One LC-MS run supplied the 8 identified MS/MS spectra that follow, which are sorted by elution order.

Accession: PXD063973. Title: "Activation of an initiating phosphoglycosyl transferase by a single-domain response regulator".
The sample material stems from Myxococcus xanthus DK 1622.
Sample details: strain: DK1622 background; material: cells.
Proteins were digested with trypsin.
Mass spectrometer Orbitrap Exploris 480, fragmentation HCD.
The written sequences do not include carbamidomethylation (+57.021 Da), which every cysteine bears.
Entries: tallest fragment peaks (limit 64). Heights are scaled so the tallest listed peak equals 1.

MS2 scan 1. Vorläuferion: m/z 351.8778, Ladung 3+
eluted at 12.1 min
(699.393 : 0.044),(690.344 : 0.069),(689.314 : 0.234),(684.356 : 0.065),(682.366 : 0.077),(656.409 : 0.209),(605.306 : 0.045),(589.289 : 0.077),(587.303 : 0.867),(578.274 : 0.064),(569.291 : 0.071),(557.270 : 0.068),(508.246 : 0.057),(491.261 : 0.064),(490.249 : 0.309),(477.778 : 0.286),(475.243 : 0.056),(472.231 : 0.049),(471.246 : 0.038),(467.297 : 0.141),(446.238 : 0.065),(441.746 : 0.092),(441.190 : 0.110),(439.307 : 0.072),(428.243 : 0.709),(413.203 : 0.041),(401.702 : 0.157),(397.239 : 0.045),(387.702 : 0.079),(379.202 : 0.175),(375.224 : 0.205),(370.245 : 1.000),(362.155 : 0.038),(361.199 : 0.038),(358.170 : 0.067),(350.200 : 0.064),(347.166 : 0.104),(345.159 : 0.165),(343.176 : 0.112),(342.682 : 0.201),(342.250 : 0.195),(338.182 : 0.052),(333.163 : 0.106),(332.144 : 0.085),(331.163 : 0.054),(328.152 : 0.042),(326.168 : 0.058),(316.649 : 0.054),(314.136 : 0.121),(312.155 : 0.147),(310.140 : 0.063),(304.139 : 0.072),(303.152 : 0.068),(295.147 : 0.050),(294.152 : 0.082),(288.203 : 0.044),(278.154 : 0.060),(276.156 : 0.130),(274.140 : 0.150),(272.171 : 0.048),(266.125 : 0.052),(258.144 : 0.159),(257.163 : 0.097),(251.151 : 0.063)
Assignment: VVGVGVDRPR [fairly high, 90%]
Backbone bonds with an ion: 4 of 9
Fragment matches:
428.243  y8++
477.778  y9++
682.366  y6-NH3
350.200  y6++
272.171  y2
699.393  y6
Probable second peptide in the scan: KAGLPPDVEK/3 at m/z 351.87, with b3 257.163, y2 276.156, b4 370.245, y3 375.224, b5 467.297, y4 490.249, y5 587.303, y6 684.356

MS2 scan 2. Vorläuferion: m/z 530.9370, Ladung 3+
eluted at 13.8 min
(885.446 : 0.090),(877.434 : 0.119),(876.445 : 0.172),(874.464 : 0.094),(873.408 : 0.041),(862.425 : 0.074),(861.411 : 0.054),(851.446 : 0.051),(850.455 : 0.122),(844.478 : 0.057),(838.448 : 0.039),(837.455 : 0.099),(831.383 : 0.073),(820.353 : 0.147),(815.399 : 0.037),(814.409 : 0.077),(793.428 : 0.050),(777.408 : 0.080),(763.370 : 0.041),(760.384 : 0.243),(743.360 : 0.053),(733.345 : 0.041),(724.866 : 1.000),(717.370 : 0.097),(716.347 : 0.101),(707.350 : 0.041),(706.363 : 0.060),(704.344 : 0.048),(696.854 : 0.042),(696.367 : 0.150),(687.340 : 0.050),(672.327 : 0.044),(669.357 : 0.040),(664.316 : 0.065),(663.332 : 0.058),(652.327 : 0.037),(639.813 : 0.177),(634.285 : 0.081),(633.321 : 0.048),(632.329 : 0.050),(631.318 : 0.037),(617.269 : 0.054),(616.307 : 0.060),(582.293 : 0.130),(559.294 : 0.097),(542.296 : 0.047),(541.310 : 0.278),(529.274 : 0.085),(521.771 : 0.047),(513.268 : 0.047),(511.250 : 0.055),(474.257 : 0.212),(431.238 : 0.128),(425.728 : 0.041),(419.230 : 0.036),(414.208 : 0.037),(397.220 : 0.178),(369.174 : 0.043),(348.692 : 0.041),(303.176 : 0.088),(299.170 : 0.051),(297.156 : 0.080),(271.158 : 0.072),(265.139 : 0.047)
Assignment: AAGIDRTEAFQQGAR [high, 99%]
Backbone bonds with an ion: 10 of 14
Fragment matches:
724.866  y13++
760.384  y14++
639.813  y11++
696.367  y12++
582.293  y10++
431.238  y4
716.347  y13-NH3++
559.294  y5
885.446  b9
303.176  y3
777.408  y7
814.409  b8
664.316  b13-H2O++
706.363  y6
687.340  y12-H2O++
414.208  y4-NH3

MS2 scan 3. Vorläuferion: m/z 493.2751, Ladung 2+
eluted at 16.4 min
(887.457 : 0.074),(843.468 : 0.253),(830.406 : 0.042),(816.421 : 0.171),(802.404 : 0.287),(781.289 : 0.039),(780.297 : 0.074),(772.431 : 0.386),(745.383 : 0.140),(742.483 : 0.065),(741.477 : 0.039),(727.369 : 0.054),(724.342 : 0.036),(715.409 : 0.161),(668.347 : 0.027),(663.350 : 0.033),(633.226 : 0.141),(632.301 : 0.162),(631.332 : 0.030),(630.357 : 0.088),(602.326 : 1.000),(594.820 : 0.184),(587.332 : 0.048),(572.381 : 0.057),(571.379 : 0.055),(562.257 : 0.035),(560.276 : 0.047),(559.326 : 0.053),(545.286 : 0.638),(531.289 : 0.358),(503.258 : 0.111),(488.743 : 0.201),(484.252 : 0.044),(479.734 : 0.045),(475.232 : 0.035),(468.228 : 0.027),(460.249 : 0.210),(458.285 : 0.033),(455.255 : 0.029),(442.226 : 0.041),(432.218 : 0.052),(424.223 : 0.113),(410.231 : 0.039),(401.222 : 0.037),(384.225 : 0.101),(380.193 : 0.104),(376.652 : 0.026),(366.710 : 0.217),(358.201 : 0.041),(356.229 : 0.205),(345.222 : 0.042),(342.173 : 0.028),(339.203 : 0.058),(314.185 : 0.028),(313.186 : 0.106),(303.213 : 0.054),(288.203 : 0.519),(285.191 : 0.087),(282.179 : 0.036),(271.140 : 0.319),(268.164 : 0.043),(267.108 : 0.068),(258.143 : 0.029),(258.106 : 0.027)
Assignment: AAAGIAAGDLR [high, 99%]
Backbone bonds with an ion: 7 of 10
Fragment matches:
602.326  y6
288.203  y2
772.431  y8
531.289  y5
271.140  b4
843.468  y9
460.249  y4
356.229  a5
715.409  y7
313.186  int. AAGI
384.225  b5

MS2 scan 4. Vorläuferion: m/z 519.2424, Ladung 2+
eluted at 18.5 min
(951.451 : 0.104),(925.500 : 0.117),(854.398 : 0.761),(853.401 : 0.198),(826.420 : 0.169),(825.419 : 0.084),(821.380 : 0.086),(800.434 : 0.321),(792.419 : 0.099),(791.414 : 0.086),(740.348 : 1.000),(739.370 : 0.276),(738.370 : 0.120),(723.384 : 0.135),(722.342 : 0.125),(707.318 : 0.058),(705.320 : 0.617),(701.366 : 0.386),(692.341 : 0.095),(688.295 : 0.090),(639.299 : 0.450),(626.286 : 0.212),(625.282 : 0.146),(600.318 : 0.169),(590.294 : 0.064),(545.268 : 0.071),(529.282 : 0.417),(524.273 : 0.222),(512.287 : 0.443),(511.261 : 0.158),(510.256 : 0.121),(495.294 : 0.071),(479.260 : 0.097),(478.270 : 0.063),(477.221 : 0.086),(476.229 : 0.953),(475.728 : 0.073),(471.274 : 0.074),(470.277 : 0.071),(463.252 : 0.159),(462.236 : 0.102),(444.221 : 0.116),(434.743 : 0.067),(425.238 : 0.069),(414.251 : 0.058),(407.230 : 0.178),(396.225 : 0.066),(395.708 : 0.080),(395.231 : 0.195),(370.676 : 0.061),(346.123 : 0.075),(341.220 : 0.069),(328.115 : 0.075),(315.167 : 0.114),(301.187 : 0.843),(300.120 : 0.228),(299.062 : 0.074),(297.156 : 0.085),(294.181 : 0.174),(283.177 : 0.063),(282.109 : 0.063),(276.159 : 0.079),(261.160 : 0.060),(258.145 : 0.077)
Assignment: SPDLDSFEK [fairly high, 90%]
Backbone bonds with an ion: 6 of 8
Fragment matches:
300.120  b3
853.401  y7
625.282  y5
510.256  y4
738.370  y6
276.159  y2
258.145  y2-H2O
475.728  y8++
282.109  b3-H2O

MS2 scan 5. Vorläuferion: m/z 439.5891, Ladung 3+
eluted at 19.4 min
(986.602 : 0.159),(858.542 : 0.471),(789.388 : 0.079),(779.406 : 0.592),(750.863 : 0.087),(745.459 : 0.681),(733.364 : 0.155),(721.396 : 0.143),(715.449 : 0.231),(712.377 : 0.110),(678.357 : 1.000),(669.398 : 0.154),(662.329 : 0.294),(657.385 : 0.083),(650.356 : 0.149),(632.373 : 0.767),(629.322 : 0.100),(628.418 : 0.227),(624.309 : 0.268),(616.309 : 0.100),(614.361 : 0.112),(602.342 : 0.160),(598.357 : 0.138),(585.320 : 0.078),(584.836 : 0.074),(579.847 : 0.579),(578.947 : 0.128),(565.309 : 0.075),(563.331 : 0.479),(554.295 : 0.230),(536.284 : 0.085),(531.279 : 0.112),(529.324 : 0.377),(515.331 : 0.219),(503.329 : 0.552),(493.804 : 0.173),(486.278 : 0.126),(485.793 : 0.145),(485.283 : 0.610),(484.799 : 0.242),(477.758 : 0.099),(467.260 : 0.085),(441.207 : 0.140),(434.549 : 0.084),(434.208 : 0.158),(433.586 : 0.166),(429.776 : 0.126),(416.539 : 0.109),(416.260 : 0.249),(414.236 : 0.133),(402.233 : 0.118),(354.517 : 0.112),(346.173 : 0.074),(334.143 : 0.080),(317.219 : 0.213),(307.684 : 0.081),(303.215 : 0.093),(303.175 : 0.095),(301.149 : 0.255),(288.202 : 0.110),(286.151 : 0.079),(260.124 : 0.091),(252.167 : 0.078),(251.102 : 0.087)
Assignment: SATAQLLETVRK [high, 99%]
Backbone bonds with an ion: 8 of 11
Fragment matches:
632.373  y5
745.459  y6
579.847  y10++
503.329  y4
858.542  y7
529.324  y9++
301.149  int. TAQ
484.799  y8-H2O++
554.295  b6-H2O
493.804  y8++
433.586  parent-H2O+++
986.602  y8
441.207  b5-H2O
414.236  int. TAQL
429.776  y7++
614.361  y5-H2O
303.215  y2
260.124  b3
307.684  y5-H2O++
252.167  y4++

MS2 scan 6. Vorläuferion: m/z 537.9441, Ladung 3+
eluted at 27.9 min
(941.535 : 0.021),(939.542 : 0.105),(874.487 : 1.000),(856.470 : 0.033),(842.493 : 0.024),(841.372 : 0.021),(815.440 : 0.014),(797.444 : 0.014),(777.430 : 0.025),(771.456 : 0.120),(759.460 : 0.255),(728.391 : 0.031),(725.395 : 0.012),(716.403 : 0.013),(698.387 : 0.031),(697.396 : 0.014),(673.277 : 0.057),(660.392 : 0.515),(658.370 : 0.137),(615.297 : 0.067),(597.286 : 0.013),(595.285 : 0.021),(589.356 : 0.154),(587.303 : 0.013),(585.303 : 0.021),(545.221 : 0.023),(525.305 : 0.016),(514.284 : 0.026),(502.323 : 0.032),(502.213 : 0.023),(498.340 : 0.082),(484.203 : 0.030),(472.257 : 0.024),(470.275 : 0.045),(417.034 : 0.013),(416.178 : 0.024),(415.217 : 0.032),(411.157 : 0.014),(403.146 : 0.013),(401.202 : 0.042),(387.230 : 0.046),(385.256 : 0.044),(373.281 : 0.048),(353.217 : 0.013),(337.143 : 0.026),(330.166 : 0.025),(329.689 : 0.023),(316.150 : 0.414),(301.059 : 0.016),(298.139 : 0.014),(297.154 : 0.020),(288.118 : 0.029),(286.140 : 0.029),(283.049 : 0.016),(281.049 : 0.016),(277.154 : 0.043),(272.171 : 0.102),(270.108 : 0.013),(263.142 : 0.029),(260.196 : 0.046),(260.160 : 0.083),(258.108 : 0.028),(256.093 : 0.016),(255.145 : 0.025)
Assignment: AADSAEQPALCLIPR [high, 99%]
Backbone bonds with an ion: 10 of 14
Fragment matches:
658.370  y5
771.456  y6
939.542  y8
272.171  y2
498.340  y4
673.277  b7
470.275  y8++
385.256  y3
258.108  b3
255.145  y2-NH3
842.493  y7
416.178  b5
545.221  b6
329.689  y5++
841.372  b9
Probable second peptide in the scan: SLDVASELLK/2 at m/z 537.81, with y2 260.196, b3 316.150, y3 373.281, b4 415.217, y4 502.323, y5 589.356, y6 660.392, y7 759.460, y8 874.487

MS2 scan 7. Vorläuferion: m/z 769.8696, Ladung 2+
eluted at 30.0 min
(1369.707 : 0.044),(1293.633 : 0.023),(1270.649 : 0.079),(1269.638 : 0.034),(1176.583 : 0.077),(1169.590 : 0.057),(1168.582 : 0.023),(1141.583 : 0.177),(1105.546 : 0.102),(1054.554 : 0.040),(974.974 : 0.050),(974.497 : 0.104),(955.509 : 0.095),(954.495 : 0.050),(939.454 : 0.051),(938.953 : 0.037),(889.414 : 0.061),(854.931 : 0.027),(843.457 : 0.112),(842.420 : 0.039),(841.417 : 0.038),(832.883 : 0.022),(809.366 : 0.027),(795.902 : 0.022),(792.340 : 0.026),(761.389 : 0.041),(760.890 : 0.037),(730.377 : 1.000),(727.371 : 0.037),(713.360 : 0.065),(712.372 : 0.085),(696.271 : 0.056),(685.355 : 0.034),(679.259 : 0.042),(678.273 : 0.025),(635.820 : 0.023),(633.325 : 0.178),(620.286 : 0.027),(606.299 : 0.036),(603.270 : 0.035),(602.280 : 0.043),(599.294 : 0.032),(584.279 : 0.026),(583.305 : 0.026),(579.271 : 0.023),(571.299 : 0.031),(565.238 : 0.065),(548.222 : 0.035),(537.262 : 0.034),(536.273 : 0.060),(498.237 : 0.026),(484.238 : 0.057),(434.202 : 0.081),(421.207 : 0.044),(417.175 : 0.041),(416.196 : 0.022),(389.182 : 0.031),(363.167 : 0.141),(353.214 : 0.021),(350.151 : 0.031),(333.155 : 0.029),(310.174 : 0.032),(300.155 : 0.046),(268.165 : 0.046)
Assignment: TNFAMMIPPPEYK [high, 99%]
Backbone bonds with an ion: 8 of 12
Fragment matches:
730.377  y6
633.325  y5
363.167  b3
843.457  y7
974.497  y8
1105.546  y9
712.372  y6-H2O
434.202  b4
1176.583  y10
713.360  y6-NH3
565.238  b5
536.273  y4
696.271  b6
421.207  y3-H2O
679.259  b6-NH3
417.175  b4-NH3
548.222  b5-NH3
310.174  y2
350.151  int. FAM
333.155  int. NFA
809.366  b7
792.340  b7-NH3
678.273  b6-H2O
416.196  b4-H2O

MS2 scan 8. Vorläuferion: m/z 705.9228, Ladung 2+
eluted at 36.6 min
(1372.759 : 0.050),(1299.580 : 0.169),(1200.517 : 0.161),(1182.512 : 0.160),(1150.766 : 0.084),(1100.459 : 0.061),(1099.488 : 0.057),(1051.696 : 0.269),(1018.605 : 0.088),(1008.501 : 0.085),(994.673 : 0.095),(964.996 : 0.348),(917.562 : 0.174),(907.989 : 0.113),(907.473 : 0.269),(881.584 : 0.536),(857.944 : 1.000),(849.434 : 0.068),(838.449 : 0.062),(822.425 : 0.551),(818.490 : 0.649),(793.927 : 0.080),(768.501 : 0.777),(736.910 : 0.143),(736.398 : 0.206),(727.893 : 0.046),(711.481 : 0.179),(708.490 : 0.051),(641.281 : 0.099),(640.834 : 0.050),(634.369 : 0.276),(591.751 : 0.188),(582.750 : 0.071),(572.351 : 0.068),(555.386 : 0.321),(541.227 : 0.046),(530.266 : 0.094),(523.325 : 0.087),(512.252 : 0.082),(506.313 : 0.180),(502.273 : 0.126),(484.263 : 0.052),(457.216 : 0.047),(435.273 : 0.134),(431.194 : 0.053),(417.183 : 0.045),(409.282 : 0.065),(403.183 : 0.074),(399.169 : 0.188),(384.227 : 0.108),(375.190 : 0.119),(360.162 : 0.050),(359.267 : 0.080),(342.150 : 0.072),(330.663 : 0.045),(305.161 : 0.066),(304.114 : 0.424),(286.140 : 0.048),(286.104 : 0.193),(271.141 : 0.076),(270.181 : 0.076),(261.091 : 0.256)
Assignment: EMVGLLGGVPVLVK [high, 99%]
Backbone bonds with an ion: 8 of 13
Fragment matches:
768.501  y8
881.584  y9
555.386  y5
1051.696  y11
261.091  b2
399.169  b4-H2O
711.481  y7
502.273  a5
994.673  y10
530.266  b5
1150.766  y12
512.252  b5-H2O
359.267  y3
270.181  int. VGL
342.150  b3-H2O
409.282  int. VPVL
838.449  b9-H2O
360.162  b3
417.183  b4